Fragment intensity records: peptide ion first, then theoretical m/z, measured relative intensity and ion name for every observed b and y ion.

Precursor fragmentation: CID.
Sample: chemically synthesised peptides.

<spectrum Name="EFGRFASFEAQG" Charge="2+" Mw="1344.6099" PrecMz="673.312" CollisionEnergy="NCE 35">
<peaks>
<ion mass="204.098" h="50" ion="y2"/>
<ion mass="275.135" h="110" ion="y3"/>
<ion mass="277.118" h="70" ion="b2"/>
<ion mass="334.140" h="10" ion="b3"/>
<ion mass="398.193" h="20" ion="b7++"/>
<ion mass="404.178" h="150" ion="y4"/>
<ion mass="471.727" h="40" ion="b8++"/>
<ion mass="490.241" h="90" ion="b4"/>
<ion mass="506.746" h="30" ion="y9++"/>
<ion mass="535.257" h="40" ion="y10++"/>
<ion mass="536.248" h="140" ion="b9++"/>
<ion mass="551.246" h="200" ion="y5"/>
<ion mass="571.767" h="280" ion="b10++"/>
<ion mass="608.791" h="90" ion="y11++"/>
<ion mass="635.796" h="999" ion="b11++"/>
<ion mass="637.309" h="130" ion="b5"/>
<ion mass="638.278" h="300" ion="y6"/>
<ion mass="708.346" h="360" ion="b6"/>
<ion mass="709.315" h="170" ion="y7"/>
<ion mass="795.378" h="230" ion="b7"/>
<ion mass="856.384" h="70" ion="y8"/>
<ion mass="942.447" h="490" ion="b8"/>
<ion mass="1012.485" h="20" ion="y9"/>
<ion mass="1069.506" h="70" ion="y10"/>
<ion mass="1071.489" h="370" ion="b9"/>
<ion mass="1142.526" h="500" ion="b10"/>
</peaks>
</spectrum>

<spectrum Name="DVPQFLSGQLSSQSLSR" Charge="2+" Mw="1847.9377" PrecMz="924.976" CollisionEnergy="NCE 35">
<peaks>
<ion mass="462.267" h="50" ion="y4"/>
<ion mass="587.282" h="30" ion="b5"/>
<ion mass="590.326" h="20" ion="y5"/>
<ion mass="677.358" h="70" ion="y6"/>
<ion mass="700.366" h="50" ion="b6"/>
<ion mass="764.390" h="110" ion="y7"/>
<ion mass="769.402" h="10" ion="y14++"/>
<ion mass="787.398" h="40" ion="b7"/>
<ion mass="817.928" h="999" ion="y15++"/>
<ion mass="877.474" h="50" ion="y8"/>
<ion mass="972.479" h="30" ion="b9"/>
<ion mass="1005.532" h="20" ion="y9"/>
<ion mass="1062.554" h="70" ion="y10"/>
<ion mass="1085.563" h="70" ion="b10"/>
<ion mass="1149.586" h="110" ion="y11"/>
<ion mass="1172.595" h="40" ion="b11"/>
<ion mass="1262.670" h="40" ion="y12"/>
<ion mass="1387.685" h="30" ion="b13"/>
<ion mass="1409.738" h="20" ion="y13"/>
<ion mass="1587.801" h="20" ion="b15"/>
<ion mass="1674.833" h="20" ion="b16"/>
</peaks>
</spectrum>

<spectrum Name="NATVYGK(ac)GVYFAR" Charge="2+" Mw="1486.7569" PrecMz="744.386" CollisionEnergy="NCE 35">
<peaks>
<ion mass="246.156" h="50" ion="y2"/>
<ion mass="287.135" h="20" ion="b3"/>
<ion mass="386.203" h="50" ion="b4"/>
<ion mass="393.224" h="210" ion="y3"/>
<ion mass="441.745" h="40" ion="y7++"/>
<ion mass="470.256" h="40" ion="y8++"/>
<ion mass="548.277" h="20" ion="b10++"/>
<ion mass="549.267" h="110" ion="b5"/>
<ion mass="551.788" h="669" ion="y9++"/>
<ion mass="556.288" h="549" ion="y4"/>
<ion mass="601.322" h="30" ion="y10++"/>
<ion mass="606.288" h="40" ion="b6"/>
<ion mass="621.811" h="20" ion="b11++"/>
<ion mass="651.846" h="260" ion="y11++"/>
<ion mass="655.356" h="80" ion="y5"/>
<ion mass="657.330" h="10" ion="b12++"/>
<ion mass="687.364" h="160" ion="y12++"/>
<ion mass="712.378" h="589" ion="y6"/>
<ion mass="776.394" h="200" ion="b7"/>
<ion mass="833.415" h="40" ion="b8"/>
<ion mass="882.483" h="130" ion="y7"/>
<ion mass="932.484" h="290" ion="b9"/>
<ion mass="939.505" h="509" ion="y8"/>
<ion mass="1095.547" h="220" ion="b10"/>
<ion mass="1102.568" h="999" ion="y9"/>
<ion mass="1201.636" h="240" ion="y10"/>
<ion mass="1242.615" h="90" ion="b11"/>
<ion mass="1302.684" h="60" ion="y11"/>
<ion mass="1313.652" h="60" ion="b12"/>
</peaks>
</spectrum>

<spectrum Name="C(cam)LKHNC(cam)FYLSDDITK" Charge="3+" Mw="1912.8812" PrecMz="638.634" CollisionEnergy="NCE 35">
<peaks>
<ion mass="201.612" h="20" ion="b3++"/>
<ion mass="248.160" h="50" ion="y2"/>
<ion mass="274.122" h="50" ion="b2"/>
<ion mass="327.163" h="40" ion="b5++"/>
<ion mass="339.669" h="10" ion="y6++"/>
<ion mass="361.245" h="100" ion="y3"/>
<ion mass="396.211" h="20" ion="y7++"/>
<ion mass="402.217" h="10" ion="b3"/>
<ion mass="407.178" h="110" ion="b6++"/>
<ion mass="476.271" h="140" ion="y4"/>
<ion mass="477.743" h="80" ion="y8++"/>
<ion mass="480.713" h="460" ion="b7++"/>
<ion mass="539.276" h="190" ion="b4"/>
<ion mass="551.277" h="40" ion="y9++"/>
<ion mass="562.244" h="629" ion="b8++"/>
<ion mass="591.298" h="160" ion="y5"/>
<ion mass="618.786" h="519" ion="b9++"/>
<ion mass="631.292" h="30" ion="y10++"/>
<ion mass="653.319" h="90" ion="b5"/>
<ion mass="662.302" h="70" ion="b10++"/>
<ion mass="678.330" h="869" ion="y6"/>
<ion mass="688.314" h="60" ion="y11++"/>
<ion mass="719.816" h="100" ion="b11++"/>
<ion mass="756.843" h="100" ion="y12++"/>
<ion mass="777.329" h="320" ion="b12++"/>
<ion mass="791.415" h="999" ion="y7"/>
<ion mass="813.349" h="60" ion="b6"/>
<ion mass="820.891" h="120" ion="y13++"/>
<ion mass="833.871" h="120" ion="b13++"/>
<ion mass="877.433" h="30" ion="y14++"/>
<ion mass="884.395" h="120" ion="b14++"/>
<ion mass="954.478" h="679" ion="y8"/>
<ion mass="960.418" h="60" ion="b7"/>
<ion mass="1101.546" h="190" ion="y9"/>
<ion mass="1123.481" h="10" ion="b8"/>
<ion mass="1261.577" h="20" ion="y10"/>
</peaks>
</spectrum>

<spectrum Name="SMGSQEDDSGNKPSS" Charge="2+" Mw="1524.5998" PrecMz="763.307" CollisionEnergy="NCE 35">
<peaks>
<ion mass="276.101" h="40" ion="b3"/>
<ion mass="290.135" h="340" ion="y3"/>
<ion mass="363.133" h="50" ion="b4"/>
<ion mass="418.230" h="320" ion="y4"/>
<ion mass="491.192" h="70" ion="b5"/>
<ion mass="518.215" h="20" ion="y10++"/>
<ion mass="532.273" h="70" ion="y5"/>
<ion mass="582.244" h="10" ion="y11++"/>
<ion mass="589.294" h="290" ion="y6"/>
<ion mass="620.234" h="110" ion="b6"/>
<ion mass="625.760" h="150" ion="y12++"/>
<ion mass="654.271" h="609" ion="y13++"/>
<ion mass="667.270" h="110" ion="b13++"/>
<ion mass="676.326" h="300" ion="y7"/>
<ion mass="710.786" h="330" ion="b14++"/>
<ion mass="719.791" h="160" ion="y14++"/>
<ion mass="735.261" h="260" ion="b7"/>
<ion mass="791.353" h="230" ion="y8"/>
<ion mass="850.288" h="230" ion="b8"/>
<ion mass="906.380" h="430" ion="y9"/>
<ion mass="937.320" h="160" ion="b9"/>
<ion mass="994.342" h="90" ion="b10"/>
<ion mass="1035.422" h="500" ion="y10"/>
<ion mass="1108.385" h="230" ion="b11"/>
<ion mass="1163.481" h="100" ion="y11"/>
<ion mass="1236.480" h="999" ion="b12"/>
<ion mass="1250.513" h="110" ion="y12"/>
<ion mass="1307.535" h="310" ion="y13"/>
</peaks>
</spectrum>

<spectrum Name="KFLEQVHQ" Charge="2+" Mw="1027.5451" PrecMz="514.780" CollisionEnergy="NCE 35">
<peaks>
<ion mass="147.076" h="40" ion="y1"/>
<ion mass="259.652" h="70" ion="b4++"/>
<ion mass="276.171" h="100" ion="b2"/>
<ion mass="284.135" h="340" ion="y2"/>
<ion mass="373.216" h="30" ion="b6++"/>
<ion mass="377.198" h="20" ion="y6++"/>
<ion mass="383.204" h="130" ion="y3"/>
<ion mass="389.255" h="80" ion="b3"/>
<ion mass="441.745" h="629" ion="b7++"/>
<ion mass="450.732" h="380" ion="y7++"/>
<ion mass="640.305" h="280" ion="y5"/>
<ion mass="646.356" h="40" ion="b5"/>
<ion mass="745.424" h="390" ion="b6"/>
<ion mass="753.389" h="679" ion="y6"/>
<ion mass="882.483" h="729" ion="b7"/>
<ion mass="900.457" h="999" ion="y7"/>
</peaks>
</spectrum>

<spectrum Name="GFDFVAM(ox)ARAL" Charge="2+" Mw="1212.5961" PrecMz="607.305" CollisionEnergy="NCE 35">
<peaks>
<ion mass="203.139" h="210" ion="y2"/>
<ion mass="205.097" h="30" ion="b2"/>
<ion mass="320.124" h="130" ion="b3"/>
<ion mass="359.240" h="260" ion="y3"/>
<ion mass="430.277" h="400" ion="y4"/>
<ion mass="447.747" h="60" ion="y8++"/>
<ion mass="467.193" h="120" ion="b4"/>
<ion mass="505.260" h="110" ion="y9++"/>
<ion mass="506.239" h="819" ion="b9++"/>
<ion mass="541.758" h="999" ion="b10++"/>
<ion mass="566.261" h="629" ion="b5"/>
<ion mass="577.313" h="370" ion="y5"/>
<ion mass="578.795" h="170" ion="y10++"/>
<ion mass="637.298" h="200" ion="b6"/>
<ion mass="648.350" h="959" ion="y6"/>
<ion mass="747.418" h="270" ion="y7"/>
<ion mass="784.333" h="290" ion="b7"/>
<ion mass="855.371" h="230" ion="b8"/>
<ion mass="894.487" h="110" ion="y8"/>
<ion mass="1009.514" h="90" ion="y9"/>
<ion mass="1011.472" h="809" ion="b9"/>
<ion mass="1082.509" h="150" ion="b10"/>
</peaks>
</spectrum>

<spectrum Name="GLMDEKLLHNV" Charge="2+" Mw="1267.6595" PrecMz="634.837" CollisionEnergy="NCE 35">
<peaks>
<ion mass="232.129" h="70" ion="y2"/>
<ion mass="302.153" h="30" ion="b3"/>
<ion mass="337.663" h="80" ion="b6++"/>
<ion mass="369.188" h="220" ion="y3"/>
<ion mass="417.180" h="90" ion="b4"/>
<ion mass="426.751" h="30" ion="y7++"/>
<ion mass="482.272" h="100" ion="y4"/>
<ion mass="484.264" h="50" ion="y8++"/>
<ion mass="519.276" h="280" ion="b9++"/>
<ion mass="546.223" h="80" ion="b5"/>
<ion mass="549.784" h="380" ion="y9++"/>
<ion mass="576.298" h="999" ion="b10++"/>
<ion mass="595.356" h="130" ion="y5"/>
<ion mass="606.326" h="60" ion="y10++"/>
<ion mass="674.318" h="30" ion="b6"/>
<ion mass="723.451" h="120" ion="y6"/>
<ion mass="787.402" h="140" ion="b7"/>
<ion mass="852.494" h="130" ion="y7"/>
<ion mass="900.486" h="320" ion="b8"/>
<ion mass="967.521" h="170" ion="y8"/>
<ion mass="1037.545" h="210" ion="b9"/>
<ion mass="1098.561" h="70" ion="y9"/>
</peaks>
</spectrum>

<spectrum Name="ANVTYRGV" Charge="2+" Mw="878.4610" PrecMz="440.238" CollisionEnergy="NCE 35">
<peaks>
<ion mass="175.108" h="40" ion="y2"/>
<ion mass="186.087" h="130" ion="b2"/>
<ion mass="285.156" h="330" ion="b3"/>
<ion mass="331.209" h="70" ion="y3"/>
<ion mass="347.698" h="120" ion="y6++"/>
<ion mass="353.188" h="30" ion="b6++"/>
<ion mass="381.698" h="120" ion="b7++"/>
<ion mass="386.203" h="220" ion="b4"/>
<ion mass="404.719" h="60" ion="y7++"/>
<ion mass="494.272" h="330" ion="y4"/>
<ion mass="549.267" h="30" ion="b5"/>
<ion mass="595.320" h="999" ion="y5"/>
<ion mass="694.388" h="160" ion="y6"/>
<ion mass="705.368" h="90" ion="b6"/>
<ion mass="762.389" h="50" ion="b7"/>
</peaks>
</spectrum>